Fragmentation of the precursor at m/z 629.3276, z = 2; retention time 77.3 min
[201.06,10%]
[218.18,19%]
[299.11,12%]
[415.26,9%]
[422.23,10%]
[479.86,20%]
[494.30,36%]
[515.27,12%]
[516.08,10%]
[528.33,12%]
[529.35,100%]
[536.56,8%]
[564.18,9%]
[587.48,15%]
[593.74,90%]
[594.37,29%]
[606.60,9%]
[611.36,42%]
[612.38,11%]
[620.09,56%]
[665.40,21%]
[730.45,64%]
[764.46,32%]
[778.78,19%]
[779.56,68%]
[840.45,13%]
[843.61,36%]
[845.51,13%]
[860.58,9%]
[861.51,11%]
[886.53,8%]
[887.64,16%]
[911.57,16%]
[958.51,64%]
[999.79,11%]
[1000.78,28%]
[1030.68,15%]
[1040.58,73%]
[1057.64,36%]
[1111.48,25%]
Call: AEVDLHVFEAK - 99%
Modifications: none | Precursor mass error: +0.4 ppm | Explained intensity: 66% | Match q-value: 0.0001 | Protein: Surfactin synthase subunit 2 (srfAB, Q04747)
Annotation: 529.35 -> y9^2+, 593.74 -> y10^2+, 1040.58 -> b9, 730.45 -> y6, 958.51 -> y8, 620.09 -> precursor-H2O^2+, 1057.64 -> y9, 843.61 -> y7, 494.30 -> y4, 764.46 -> b7, 1111.48 -> b10, 665.40 -> b6, 479.86 -> y8^2+, 218.18 -> y2, 911.57 -> b8, 528.33 -> b5, 201.06 -> b2, 422.23 -> y7^2+, 415.26 -> b4

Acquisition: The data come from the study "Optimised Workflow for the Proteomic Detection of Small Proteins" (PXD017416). Species sampled: Bacillus subtilis subsp. subtilis str. 168. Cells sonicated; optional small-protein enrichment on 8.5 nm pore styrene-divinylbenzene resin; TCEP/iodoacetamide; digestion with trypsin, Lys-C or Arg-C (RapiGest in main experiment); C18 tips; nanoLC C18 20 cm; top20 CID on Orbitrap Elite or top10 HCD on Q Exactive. Proteins were cut into peptides with trypsin. The peptide ions were fragmented by CID. The fragment scans are low resolution (about ±0.5 m/z).